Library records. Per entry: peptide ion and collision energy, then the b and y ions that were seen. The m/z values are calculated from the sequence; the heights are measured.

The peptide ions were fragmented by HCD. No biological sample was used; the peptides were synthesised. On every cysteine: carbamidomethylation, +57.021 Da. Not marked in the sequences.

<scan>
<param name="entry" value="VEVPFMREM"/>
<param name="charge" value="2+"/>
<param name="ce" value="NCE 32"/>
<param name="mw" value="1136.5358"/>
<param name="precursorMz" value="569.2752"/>
<mz>150.058 229.118 328.187 405.685 435.202 455.220 566.242 713.311 810.364 909.432 1038.475</mz>
<intensity>1 65 3 28 3 2 9 16 100 17 3</intensity>
<label>"y1" "b2" "b3" "y6(2+)" "y3" "y7(2+)" "y4" "y5" "y6" "y7" "y8"</label>
</scan>

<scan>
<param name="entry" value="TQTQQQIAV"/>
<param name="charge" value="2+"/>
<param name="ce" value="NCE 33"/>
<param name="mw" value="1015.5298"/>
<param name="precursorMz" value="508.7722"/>
<mz>118.086 189.123 230.114 331.161 459.220 587.278 715.337 828.421</mz>
<intensity>69 100 59 16 39 65 77 7</intensity>
<label>"y1" "y2" "b2" "b3" "b4" "b5" "b6" "b7"</label>
</scan>

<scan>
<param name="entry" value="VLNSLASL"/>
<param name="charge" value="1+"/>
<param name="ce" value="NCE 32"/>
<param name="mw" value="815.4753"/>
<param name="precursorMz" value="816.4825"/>
<mz>132.102 213.160 219.134 290.171 327.203 403.255 414.235 490.287 527.319 598.356 685.388</mz>
<intensity>2 75 15 6 61 4 100 5 21 13 5</intensity>
<label>"y1" "b2" "y2" "y3" "b3" "y4" "b4" "y5" "b5" "b6" "b7"</label>
</scan>

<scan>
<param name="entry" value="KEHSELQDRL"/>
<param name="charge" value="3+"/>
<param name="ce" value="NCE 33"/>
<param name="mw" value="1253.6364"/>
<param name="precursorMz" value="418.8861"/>
<mz>132.102 198.106 241.622 258.145 266.148 288.203 306.143 362.685 395.204 403.230 482.236 499.257 531.289 611.278 644.373 724.362 773.415 860.447</mz>
<intensity>2 4 3 3 3 26 7 4 13 39 5 2 100 13 41 3 6 8</intensity>
<label>"y1" "b3(2+)" "b4(2+)" "b2" "y4(2+)" "y2" "b5(2+)" "b6(2+)" "b3" "y3" "b4" "y8(2+)" "y4" "b5" "y5" "b6" "y6" "y7"</label>
</scan>

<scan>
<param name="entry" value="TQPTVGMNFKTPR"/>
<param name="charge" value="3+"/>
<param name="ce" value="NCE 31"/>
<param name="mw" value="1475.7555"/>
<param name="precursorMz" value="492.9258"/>
<mz>175.119 230.114 272.172 373.219 381.716 447.237 475.747 501.314 525.282 575.805 624.332 648.383 762.426 893.466 950.488 1049.556 1150.604</mz>
<intensity>3 40 8 10 2 2 16 6 26 24 100 5 8 4 19 10 5</intensity>
<label>"y1" "b2" "y2" "y3" "y6(2+)" "y7(2+)" "y8(2+)" "y4" "y9(2+)" "y10(2+)" "y11(2+)" "y5" "y6" "y7" "y8" "y9" "y10"</label>
</scan>

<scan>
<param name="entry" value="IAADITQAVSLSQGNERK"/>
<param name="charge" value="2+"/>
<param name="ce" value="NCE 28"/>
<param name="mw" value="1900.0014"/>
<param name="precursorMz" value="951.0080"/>
<mz>185.128 256.166 303.214 371.193 432.257 484.277 585.324 603.321 709.373 713.383 731.379 765.915 784.420 818.411 823.429 858.947 883.488 894.466 931.496 1018.528 1117.596 1188.633 1316.692 1417.739</mz>
<intensity>11 4 11 49 3 11 12 16 14 13 14 48 25 49 17 29 16 11 24 100 50 45 33 36</intensity>
<label>"b2" "b3" "y2" "b4" "y3" "b5" "b6" "y5" "y13(2+)" "b7" "y6" "y14(2+)" "b8" "y7" "y15(2+)" "y16(2+)" "b9" "y17(2+)" "y8" "y9" "y10" "y11" "y12" "y13"</label>
</scan>

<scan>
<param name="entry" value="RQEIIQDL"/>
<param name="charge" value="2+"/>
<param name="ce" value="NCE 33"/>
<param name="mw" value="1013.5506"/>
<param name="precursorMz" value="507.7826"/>
<mz>132.102 247.129 264.150 285.167 375.187 414.210 527.294 640.378 768.436 883.463</mz>
<intensity>53 39 5 3 4 44 100 96 64 54</intensity>
<label>"y1" "y2" "b4(2+)" "b2" "y3" "b3" "b4" "b5" "b6" "b7"</label>
</scan>

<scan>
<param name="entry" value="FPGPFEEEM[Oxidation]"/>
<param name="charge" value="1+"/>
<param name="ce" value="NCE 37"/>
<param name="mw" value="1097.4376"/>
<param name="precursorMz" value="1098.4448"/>
<mz>166.053 245.128 295.096 302.150 399.203 424.138 546.271 675.314 797.302 804.356 854.324 933.399 951.376</mz>
<intensity>32 100 9 68 70 2 9 12 6 13 3 4 8</intensity>
<label>"y1" "b2" "y2" "b3" "b4" "y3" "b5" "b6" "y6" "b7" "y7" "b8" "y8"</label>
</scan>

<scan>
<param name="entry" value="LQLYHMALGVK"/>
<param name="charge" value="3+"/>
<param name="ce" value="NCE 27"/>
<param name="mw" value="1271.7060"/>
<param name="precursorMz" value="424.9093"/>
<mz>147.113 242.150 246.181 303.203 328.182 355.234 378.215 416.287 459.747 487.324 516.289 580.318 618.364 655.356 755.423 786.397 857.434 918.487 1027.539</mz>
<intensity>33 44 5 15 4 4 100 13 45 29 76 24 53 4 40 7 4 20 4</intensity>
<label>"y1" "b2" "y2" "y3" "b5(2+)" "b3" "y7(2+)" "y4" "y8(2+)" "y5" "y9(2+)" "y10(2+)" "y6" "b5" "y7" "b6" "b7" "y8" "b9"</label>
</scan>

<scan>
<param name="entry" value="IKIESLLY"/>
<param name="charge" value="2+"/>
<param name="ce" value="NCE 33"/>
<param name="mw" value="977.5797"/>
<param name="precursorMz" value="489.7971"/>
<mz>182.081 242.186 295.165 355.270 484.313 571.345 684.429 797.513 865.503</mz>
<intensity>100 10 20 9 6 22 46 11 4</intensity>
<label>"y1" "b2" "y2" "b3" "b4" "b5" "b6" "b7" "y7"</label>
</scan>

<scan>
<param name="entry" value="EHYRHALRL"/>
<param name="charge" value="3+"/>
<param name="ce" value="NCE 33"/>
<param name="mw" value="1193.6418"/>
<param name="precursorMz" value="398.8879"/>
<mz>132.102 236.666 267.109 288.203 305.195 383.246 401.287 464.777 472.324 532.281 533.307 586.273 609.383</mz>
<intensity>3 1 13 11 12 16 15 100 41 3 15 2 24</intensity>
<label>"y1" "y4(2+)" "b2" "y2" "y5(2+)" "y6(2+)" "y3" "y7(2+)" "y4" "b8(2+)" "y8(2+)" "b4" "y5"</label>
</scan>